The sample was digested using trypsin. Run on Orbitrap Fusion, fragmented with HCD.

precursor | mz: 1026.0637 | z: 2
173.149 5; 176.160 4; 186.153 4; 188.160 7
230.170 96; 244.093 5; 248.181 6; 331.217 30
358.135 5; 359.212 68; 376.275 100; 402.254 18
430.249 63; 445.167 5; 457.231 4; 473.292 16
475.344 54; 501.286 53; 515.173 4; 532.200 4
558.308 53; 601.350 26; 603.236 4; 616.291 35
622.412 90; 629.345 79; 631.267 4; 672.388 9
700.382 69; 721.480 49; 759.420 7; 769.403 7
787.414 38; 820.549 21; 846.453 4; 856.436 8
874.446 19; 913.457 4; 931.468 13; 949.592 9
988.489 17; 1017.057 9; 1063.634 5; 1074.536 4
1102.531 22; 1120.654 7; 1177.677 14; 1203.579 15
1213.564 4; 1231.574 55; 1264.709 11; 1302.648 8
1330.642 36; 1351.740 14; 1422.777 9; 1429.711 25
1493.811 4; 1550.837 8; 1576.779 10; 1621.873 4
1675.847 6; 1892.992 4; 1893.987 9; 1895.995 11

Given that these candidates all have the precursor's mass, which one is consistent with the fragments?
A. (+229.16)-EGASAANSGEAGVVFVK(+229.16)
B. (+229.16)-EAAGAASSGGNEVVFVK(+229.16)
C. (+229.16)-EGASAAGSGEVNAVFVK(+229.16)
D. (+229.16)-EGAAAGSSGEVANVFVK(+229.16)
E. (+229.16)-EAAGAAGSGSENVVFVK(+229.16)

Best fit: B
The b and y ion matches total 11 for A, 31 for B, 9 for C, 13 for D and 23 for E.

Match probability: 99%
Peak annotations:
230.17  intact tag
244.09  internal NE
331.22  a1+
358.14  internal GGNE
359.21  b1+
376.28  y1+
402.25  a2+
430.25  b2+
473.29  a3+
475.34  y2+
501.29  b3+
558.31  b4+
601.35  a5+
622.41  y3+
629.35  b5+
672.39  a6+
700.38  b6+
721.48  y4+
759.42  a7+
769.40  b7-H2O+
787.41  b7+
820.55  y5+
846.45  a8+
856.44  b8-H2O+
874.45  b8+
913.46  b9-H2O+
931.47  b9+
949.59  y6+
988.49  b10+
1017.06  precursor-H2O++
1063.63  y7+
1074.54  a11+
1102.53  b11+
1120.65  y8+
1177.68  y9+
1203.58  a12+
1213.56  b12-H2O+
1231.57  b12+
1264.71  y10+
1302.65  a13+
1330.64  b13+
1351.74  y11+
1422.78  y12+
1429.71  b14+
1493.81  y13+
1550.84  y14+
1576.78  b15+
1621.87  y15+
1675.85  b16+